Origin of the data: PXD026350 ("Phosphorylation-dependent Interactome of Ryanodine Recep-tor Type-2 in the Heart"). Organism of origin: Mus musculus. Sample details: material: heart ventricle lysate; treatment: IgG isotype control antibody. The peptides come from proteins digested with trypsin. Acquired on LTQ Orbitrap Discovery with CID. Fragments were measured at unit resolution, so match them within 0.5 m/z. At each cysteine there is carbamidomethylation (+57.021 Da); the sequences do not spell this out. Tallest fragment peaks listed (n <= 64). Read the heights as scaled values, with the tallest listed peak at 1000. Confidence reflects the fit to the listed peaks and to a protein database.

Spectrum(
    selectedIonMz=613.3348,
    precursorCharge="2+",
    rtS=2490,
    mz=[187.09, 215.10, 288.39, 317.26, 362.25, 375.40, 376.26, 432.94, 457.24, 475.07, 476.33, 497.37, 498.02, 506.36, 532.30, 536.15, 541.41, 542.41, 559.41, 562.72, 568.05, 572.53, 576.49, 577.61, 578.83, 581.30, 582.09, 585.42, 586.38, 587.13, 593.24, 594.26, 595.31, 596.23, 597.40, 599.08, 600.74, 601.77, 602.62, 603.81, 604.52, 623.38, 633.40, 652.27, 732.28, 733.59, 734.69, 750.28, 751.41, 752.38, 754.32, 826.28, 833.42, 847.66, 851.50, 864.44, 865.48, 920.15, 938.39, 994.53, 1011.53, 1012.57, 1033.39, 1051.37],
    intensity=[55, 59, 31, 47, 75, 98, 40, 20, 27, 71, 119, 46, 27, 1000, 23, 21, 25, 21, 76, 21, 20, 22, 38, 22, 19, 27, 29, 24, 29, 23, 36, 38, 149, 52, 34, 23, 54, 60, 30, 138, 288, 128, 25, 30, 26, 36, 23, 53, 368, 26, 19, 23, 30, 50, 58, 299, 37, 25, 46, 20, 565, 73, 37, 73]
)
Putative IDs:
#1 TLFLQM[+15.9949]TSLR, probability 0.80
#2 TLFLQM[+15.9949]TSIR, probability 0.20
I/L variants: identical fragment masses.
Labelled peaks (best match):
187.09: a_2+
215.10: b_2+
362.25: b_3+
375.40: y_3+
457.24: b_4-H2O+
476.33: y_4+
506.36: y_8++
585.42: b_5-H2O+
586.38: b_5-NH3+
604.52: prec-H2O++
623.38: y_5+
751.41: y_6+
752.38: y_6+ isotope
833.42: b_7-H2O+
851.50: b_7+
864.44: y_7+
865.48: y_7+ isotope
994.53: y_8-NH3+
1011.53: y_8+
1012.57: y_8+ isotope